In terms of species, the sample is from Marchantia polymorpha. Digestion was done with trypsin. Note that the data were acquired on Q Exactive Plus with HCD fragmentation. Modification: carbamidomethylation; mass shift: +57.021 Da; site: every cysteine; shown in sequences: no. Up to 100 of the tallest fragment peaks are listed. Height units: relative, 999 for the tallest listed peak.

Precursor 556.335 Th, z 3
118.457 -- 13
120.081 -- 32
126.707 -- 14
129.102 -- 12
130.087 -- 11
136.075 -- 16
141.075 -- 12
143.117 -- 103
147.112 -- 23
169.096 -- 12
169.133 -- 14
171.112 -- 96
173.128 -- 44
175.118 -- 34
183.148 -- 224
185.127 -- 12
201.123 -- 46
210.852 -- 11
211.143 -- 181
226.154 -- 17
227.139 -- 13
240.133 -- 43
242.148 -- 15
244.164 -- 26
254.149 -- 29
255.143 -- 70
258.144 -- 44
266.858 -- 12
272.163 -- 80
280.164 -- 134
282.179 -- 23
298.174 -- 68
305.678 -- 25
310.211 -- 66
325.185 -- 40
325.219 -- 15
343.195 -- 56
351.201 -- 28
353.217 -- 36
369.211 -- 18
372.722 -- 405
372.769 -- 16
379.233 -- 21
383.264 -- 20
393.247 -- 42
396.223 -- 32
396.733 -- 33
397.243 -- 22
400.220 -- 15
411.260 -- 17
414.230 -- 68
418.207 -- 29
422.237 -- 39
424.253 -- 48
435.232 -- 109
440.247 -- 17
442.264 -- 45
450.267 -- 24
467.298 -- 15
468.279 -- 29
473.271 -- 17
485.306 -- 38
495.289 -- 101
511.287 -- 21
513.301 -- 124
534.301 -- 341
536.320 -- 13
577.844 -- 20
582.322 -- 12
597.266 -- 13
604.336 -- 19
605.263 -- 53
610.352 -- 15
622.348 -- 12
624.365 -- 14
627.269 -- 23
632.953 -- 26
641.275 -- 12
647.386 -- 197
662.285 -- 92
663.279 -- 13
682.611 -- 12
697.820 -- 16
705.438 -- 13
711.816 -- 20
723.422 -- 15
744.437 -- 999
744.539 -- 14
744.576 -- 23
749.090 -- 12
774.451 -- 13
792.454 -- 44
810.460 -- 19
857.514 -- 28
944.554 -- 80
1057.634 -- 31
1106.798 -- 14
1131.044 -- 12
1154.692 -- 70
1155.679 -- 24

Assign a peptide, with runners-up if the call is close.
VASLAAPLSIPLVYPR [high]

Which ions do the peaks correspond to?
136.075: imm. Y, 143.117: a2, 169.096: AP internal, 171.112: b2, 173.128: SL-CO internal, 175.118: y1, 183.148: PL-CO internal, 185.127: LA internal, 201.123: SL internal, 211.143: PL internal, 240.133: b3-H2O, 255.143: y2-NH3, 258.144: b3, 280.164: PLS-H2O internal, 282.179: APL internal, 298.174: PLS internal, 310.211: PLV internal, 343.195: ASLA internal, 353.217: b4-H2O, 369.211: APLS internal, 372.722: y6 2+, 411.260: PLSI internal, 418.207: y3-NH3, 424.253: b5-H2O, 435.232: y3, 442.264: b5, 473.271: PLVY internal, 485.306: a6, 495.289: b6-H2O, 513.301: b6, 534.301: y4, 577.844: y10 2+, 610.352: b7, 647.386: y5, 744.437: y6, 792.454: b9-H2O, 810.460: b9, 857.514: y7, 944.554: y8, 1057.634: y9, 1154.692: y10

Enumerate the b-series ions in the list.
b2, b3, b5, b6, b7 and b9.

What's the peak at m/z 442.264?
The ion observed at m/z 442.264 is b5. It represents the first 5 residues (VASLA), charge 1+.